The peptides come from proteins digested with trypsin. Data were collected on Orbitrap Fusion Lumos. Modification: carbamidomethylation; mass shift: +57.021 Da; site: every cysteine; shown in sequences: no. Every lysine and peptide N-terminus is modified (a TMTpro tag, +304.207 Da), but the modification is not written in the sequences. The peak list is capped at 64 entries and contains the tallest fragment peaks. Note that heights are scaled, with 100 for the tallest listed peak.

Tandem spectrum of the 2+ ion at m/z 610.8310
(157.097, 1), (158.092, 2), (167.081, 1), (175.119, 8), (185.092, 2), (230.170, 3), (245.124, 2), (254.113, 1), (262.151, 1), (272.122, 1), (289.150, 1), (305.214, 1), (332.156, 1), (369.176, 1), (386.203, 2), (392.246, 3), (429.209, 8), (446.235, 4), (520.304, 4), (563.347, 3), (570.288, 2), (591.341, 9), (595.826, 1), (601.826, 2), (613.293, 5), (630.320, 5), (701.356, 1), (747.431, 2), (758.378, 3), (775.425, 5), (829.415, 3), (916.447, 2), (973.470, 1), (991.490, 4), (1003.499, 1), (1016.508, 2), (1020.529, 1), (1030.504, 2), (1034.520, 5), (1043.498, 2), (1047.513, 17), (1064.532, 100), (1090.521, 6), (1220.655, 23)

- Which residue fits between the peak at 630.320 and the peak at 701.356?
  gap=71.036; residue=alanine (A); residue mass=71.037

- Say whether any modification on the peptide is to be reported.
  The answer is no.

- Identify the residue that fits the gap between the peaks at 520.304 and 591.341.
  gap=71.037; residue=alanine (A); residue mass=71.037

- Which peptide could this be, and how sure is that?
  SAGAPSPSSR
Confidence in the match: 99%

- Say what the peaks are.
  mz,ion
1220.655,p
591.341,b4
429.209,y4-NH3
175.119,y1
630.320,y6
613.293,y6-NH3
775.425,b6
520.304,b3
446.235,y4
392.246,b1
829.415,y9
563.347,a4
758.378,y8
158.092,y1-NH3
601.826,p-H2O 2+
245.124,y2-NH3
747.431,a6
254.113,internal SPS-H2O
272.122,internal SPS
305.214,whole tag
701.356,y7
262.151,y2
332.156,y3-NH3
369.176,internal PSPS

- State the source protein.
  Drebrin-like protein (Dbnl, Q62418), residues 230 to 239.

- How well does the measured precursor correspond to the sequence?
  Taking 610.8314 as the calculated m/z, the error equals -0.6 ppm.